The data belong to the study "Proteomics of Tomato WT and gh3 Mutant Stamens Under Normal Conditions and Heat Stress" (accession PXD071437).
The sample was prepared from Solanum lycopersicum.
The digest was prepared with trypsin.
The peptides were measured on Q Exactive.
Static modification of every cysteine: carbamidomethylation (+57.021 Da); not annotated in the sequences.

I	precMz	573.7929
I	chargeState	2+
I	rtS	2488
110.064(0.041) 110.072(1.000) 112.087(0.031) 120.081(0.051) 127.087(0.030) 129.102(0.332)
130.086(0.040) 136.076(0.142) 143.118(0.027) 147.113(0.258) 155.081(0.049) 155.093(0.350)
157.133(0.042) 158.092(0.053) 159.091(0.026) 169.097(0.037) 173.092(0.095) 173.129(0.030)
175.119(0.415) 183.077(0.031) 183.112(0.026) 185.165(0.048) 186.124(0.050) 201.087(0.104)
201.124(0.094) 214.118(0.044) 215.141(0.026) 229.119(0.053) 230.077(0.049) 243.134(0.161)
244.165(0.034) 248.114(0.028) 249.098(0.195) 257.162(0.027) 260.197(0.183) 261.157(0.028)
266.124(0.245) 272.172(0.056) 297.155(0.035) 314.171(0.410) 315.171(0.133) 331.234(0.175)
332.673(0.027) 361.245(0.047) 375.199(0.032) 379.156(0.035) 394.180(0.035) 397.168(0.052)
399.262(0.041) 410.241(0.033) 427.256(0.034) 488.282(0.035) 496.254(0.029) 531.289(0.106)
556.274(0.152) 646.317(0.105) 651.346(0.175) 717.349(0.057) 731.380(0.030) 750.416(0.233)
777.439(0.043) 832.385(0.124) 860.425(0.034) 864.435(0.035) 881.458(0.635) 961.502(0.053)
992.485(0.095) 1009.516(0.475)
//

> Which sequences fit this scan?
HQMVYLAER
ID confidence: 90%

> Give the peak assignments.
110.072 imm. H
881.458 y7
1009.516 y8
175.119 y1
266.124 b2
750.416 y6
249.098 b2-NH3
651.346 y5
136.076 imm. Y
992.485 y8-NH3
158.092 y1-NH3
397.168 b3
394.180 int(MVY)
379.156 b3-H2O
488.282 y4
864.435 y7-NH3
375.199 y3
112.087 imm. R-NH3
496.254 y8-H2O(2+)
248.114 b2-H2O
Another precursor seems to contribute: EALDADIQDR, charge 2, m/z 573.27; its peaks: b2 201.087, b3 314.171, y4 531.289, y5 646.317, y6 717.349, y7 832.385